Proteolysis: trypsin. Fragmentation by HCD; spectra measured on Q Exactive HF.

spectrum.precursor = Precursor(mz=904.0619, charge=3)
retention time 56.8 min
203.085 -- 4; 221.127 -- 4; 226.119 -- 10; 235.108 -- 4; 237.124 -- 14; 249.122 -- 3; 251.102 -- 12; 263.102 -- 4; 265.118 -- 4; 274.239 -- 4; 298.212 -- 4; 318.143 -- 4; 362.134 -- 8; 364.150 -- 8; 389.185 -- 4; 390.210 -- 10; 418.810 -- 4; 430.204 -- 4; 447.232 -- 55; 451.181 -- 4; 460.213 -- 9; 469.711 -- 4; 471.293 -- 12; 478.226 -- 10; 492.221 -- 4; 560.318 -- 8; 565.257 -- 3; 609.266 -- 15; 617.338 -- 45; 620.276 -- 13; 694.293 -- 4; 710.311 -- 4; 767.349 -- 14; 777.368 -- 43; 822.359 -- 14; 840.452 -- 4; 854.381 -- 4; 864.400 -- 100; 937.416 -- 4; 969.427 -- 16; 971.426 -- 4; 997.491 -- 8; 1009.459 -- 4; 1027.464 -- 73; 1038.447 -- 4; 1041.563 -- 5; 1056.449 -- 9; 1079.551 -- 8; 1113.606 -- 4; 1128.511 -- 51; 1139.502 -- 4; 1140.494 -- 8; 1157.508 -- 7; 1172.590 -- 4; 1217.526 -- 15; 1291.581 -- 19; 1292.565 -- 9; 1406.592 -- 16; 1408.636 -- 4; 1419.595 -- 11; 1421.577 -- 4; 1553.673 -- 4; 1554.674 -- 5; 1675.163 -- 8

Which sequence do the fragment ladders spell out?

The neutral mass calculated from the precursor m/z 904.0619 and charge 3+ is 2709.164 Da.

y ladder, starting at 19.018 for water plus a proton, read from the C-terminus:
y? 390.210: +371.192 = a gap that this step does not resolve
y? 447.232: +57.022 = G
y? 560.318: +113.086 = L/I
y? 617.338: +57.020 = G
y? 777.368: +160.030 = C(+57.02)
y? 864.400: +87.032 = S
y? 1027.464: +163.064 = Y
y? 1128.511: +101.047 = T
y? 1291.581: +163.070 = Y
y? 1406.592: +115.011 = D
y? 1553.673: +147.081 = F
The last y ion falls 1156.50 short of MH+, which corresponds to a gap that this step does not resolve

b series, N-terminal end first, starting from the mass of a proton (1.007):
b2 203.085: +202.078 = possibly A + M, or D + S, or T + T (order not shown)
b? 565.257: +362.172 = a gap that this step does not resolve
b? 694.293: +129.036 = E
b? 822.359: +128.066 = Q
b? 969.427: +147.068 = F
b? 1056.449: +87.022 = S
b? 1157.508: +101.059 = T
b? 1419.595: +262.087 = possibly D + F, or M + M (order not shown)

Reading, N- to C-terminus: (202.078 Da)(362.172 Da)EQFSTFDYTYSC(+57.02)GLG(371.192 Da) (unresolved stretches are given as masses). Read L as L or I.

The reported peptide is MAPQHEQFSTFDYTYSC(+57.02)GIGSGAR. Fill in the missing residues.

Gap 202.078 -> MA (202.078)
Gap 362.172 -> PQH (362.170)
Gap 371.192 -> SGAR (371.192)
Its calculated mass is 2709.159 Da, and the precursor gives 2709.164.

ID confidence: very strong, 99%
Ions assigned: 203.085 = b2, 221.127 = TF-CO internal, 226.119 = PQ internal, 235.108 = FS internal, 237.124 = YT-CO internal, 249.122 = TF internal, 251.102 = YS internal, 263.102 = FD internal, 265.118 = YT internal, 364.150 = TFD internal, 389.185 = y8++, 390.210 = y4, 430.204 = y5-NH3, 447.232 = y5, 451.181 = STFD internal, 492.221 = PQHE internal, 560.318 = y6, 565.257 = b5, 617.338 = y7, 620.276 = PQHEQ internal, 694.293 = b6, 710.311 = b12++, 767.349 = PQHEQF internal, 777.368 = y8, 822.359 = b7, 864.400 = y9, 969.427 = b8, 1009.459 = y10-H2O, 1027.464 = y10, 1038.447 = b9-H2O, 1056.449 = b9, 1128.511 = y11, 1139.502 = b10-H2O, 1140.494 = b10-NH3, 1157.508 = b10, 1291.581 = y12, 1406.592 = y13, 1419.595 = b12, 1553.673 = y14, 1554.674 = y14 isotope